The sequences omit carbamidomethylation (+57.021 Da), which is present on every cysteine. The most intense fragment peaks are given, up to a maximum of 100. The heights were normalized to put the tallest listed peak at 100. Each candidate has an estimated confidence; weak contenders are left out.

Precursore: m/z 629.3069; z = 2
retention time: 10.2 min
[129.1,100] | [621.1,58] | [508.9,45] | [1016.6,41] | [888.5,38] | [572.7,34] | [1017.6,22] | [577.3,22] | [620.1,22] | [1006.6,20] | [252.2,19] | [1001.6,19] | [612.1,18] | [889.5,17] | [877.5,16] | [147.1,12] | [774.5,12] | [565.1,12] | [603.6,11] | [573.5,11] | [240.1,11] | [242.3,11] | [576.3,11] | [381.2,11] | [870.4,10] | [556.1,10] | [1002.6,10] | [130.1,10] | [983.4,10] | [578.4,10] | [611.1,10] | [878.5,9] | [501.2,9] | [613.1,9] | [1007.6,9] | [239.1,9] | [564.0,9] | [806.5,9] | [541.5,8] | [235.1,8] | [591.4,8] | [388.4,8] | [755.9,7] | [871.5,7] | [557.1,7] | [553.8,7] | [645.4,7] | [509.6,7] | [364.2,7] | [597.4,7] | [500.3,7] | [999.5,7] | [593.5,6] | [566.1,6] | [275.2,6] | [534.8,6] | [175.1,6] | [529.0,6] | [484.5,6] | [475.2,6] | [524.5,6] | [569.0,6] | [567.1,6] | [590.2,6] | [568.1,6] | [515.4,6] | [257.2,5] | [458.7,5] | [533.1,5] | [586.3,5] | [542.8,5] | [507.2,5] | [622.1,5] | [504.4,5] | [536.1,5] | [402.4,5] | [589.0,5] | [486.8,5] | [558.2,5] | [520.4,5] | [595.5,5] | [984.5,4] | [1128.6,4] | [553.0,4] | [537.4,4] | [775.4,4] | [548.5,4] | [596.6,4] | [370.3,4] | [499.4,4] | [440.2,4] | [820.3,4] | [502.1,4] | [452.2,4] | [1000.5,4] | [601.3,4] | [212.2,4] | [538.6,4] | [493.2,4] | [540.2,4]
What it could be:
1. NHEASTDDLKK	firm, 99%
PTMs: none
Molecular formula: C51H84N16O21
Calculated mass: 1256.5997 Da
Explained intensity: 29%
Bonds covered: 7 of 10
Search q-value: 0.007
Stretches of unproven order: S5-D8
Fragment annotation:
* 147.1 = y1
* 275.2 = y2
* 388.4 = y3
* 806.5 = y7
* 877.5 = y8
* 1006.6 = y9
* 572.7 = y10^2+
* 252.2 = b2
* 381.2 = b3
* 452.2 = b4
* 870.4 = b8
* 983.4 = b9
* 129.1 = y1-H2O
* 370.3 = y3-H2O
* 235.1 = b2-NH3
* 364.2 = b3-NH3
* 871.5 = b8 isotope
* 878.5 = y8 isotope
* 984.5 = b9 isotope
* 1007.6 = y9 isotope

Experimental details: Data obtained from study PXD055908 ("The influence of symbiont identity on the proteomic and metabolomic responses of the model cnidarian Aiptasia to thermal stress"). In terms of species, the sample is from Exaiptasia diaphana. Conditions of this sample: material: host tissue fraction (symbionts removed). Peptides were generated by digestion with trypsin. Instrument and fragmentation method: Orbitrap Fusion Lumos, HCD. Fragment masses are of low resolution, good to about 0.5 m/z.